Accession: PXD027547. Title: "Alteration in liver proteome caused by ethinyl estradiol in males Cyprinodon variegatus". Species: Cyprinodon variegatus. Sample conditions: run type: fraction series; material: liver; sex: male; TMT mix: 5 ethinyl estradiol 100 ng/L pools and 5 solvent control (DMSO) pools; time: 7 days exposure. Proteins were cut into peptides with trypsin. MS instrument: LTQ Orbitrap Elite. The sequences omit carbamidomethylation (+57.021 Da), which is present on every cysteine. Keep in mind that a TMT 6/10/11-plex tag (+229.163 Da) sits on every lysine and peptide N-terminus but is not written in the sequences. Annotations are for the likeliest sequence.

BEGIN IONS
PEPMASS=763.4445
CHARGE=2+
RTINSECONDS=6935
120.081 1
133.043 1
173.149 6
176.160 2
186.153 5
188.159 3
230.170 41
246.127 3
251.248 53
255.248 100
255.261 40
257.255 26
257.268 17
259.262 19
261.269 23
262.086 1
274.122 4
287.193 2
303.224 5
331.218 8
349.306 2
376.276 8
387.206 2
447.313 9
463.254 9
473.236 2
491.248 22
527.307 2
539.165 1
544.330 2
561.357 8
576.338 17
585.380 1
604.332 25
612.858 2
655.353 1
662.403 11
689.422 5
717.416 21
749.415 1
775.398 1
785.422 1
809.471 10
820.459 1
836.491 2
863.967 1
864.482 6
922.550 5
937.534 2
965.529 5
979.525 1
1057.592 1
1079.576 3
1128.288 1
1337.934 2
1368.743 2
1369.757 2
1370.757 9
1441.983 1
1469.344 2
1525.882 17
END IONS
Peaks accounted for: 376.276 y1 +K | 447.313 y2 +A | 561.357 y3 +N | 662.403 y4 +T | 809.471 y5 +F | 922.550 y6 +L | 331.218 b1 +T | 491.248 b2 +C | 604.332 b3 +L | 717.416 b4 +L | 864.482 b5 +F | 965.529 b6 +T | 1079.576 b7 +N | 544.330 y3-NH3 | 473.236 b2-H2O | 303.224 a1 | 463.254 a2 | 576.338 a3 | 689.422 a4 | 836.491 a5 | 937.534 a6 | 1525.882 p | 387.206 CLL internal | 120.081 imm(F) | 133.043 imm(C(cam)) | 230.170 tag ion
Assignment: TCLLFTNAK
Match confidence: almost certain, 99%
PTMs: only the fixed ones
Elemental formula: C63[13C]8H118N14[15N]2O18S
Explained intensity: 42%
Cleavages seen: 8 of 8
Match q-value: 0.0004